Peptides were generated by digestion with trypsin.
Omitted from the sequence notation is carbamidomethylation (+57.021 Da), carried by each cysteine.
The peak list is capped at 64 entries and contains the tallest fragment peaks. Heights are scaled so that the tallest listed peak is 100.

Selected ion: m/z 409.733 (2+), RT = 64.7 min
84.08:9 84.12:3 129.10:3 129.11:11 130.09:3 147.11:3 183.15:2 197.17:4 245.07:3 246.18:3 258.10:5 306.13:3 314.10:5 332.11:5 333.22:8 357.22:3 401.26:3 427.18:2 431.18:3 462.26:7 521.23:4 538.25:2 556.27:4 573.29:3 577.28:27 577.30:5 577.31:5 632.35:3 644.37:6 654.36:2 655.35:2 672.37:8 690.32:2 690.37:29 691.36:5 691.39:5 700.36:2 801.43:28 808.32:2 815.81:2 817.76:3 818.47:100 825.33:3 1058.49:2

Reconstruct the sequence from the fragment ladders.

Precursor: m/z 409.733; charge: 2+; neutral mass: 817.451 Da.

In the y series, reading runs from the C-terminus and begins at water plus a proton (19.018):
y2 246.18: +227.16 = possibly K + V
y3 333.22: +87.04 = S
y4 462.26: +129.04 = E
y5 577.28: +115.02 = D
y6 690.37: +113.09 = L/I
The gap from the last y ion to the whole peptide (MH+) is 128.09, which corresponds to K

The b series is read from the N-terminus and starts from a proton (1.007):
b ion 357.22: +356.21 = a gap of unknown composition
b ion 573.29: +216.07 = possibly D + T, or E + S
b ion 672.37: +99.08 = V
How far from the last b ion to MH+ minus water? 128.08 = K

This spectrum was matched to KIDESVK, which has a computed mass of 817.455 Da. These steps cannot tell L from I.

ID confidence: secure
Peak annotations: 818.47 -> precursor | 690.37 -> y6 | 577.28 -> y5 | 84.08 -> immonium K-NH3 | 333.22 -> y3 | 672.37 -> b6 | 462.26 -> y4 | 644.37 -> a6 | 332.11 -> internal-DES | 314.10 -> internal-DES-H2O | 556.27 -> b5-NH3 | 130.09 -> y1-NH3 | 573.29 -> b5 | 357.22 -> b3 | 246.18 -> y2 | 655.35 -> b6-NH3 | 654.36 -> b6-H2O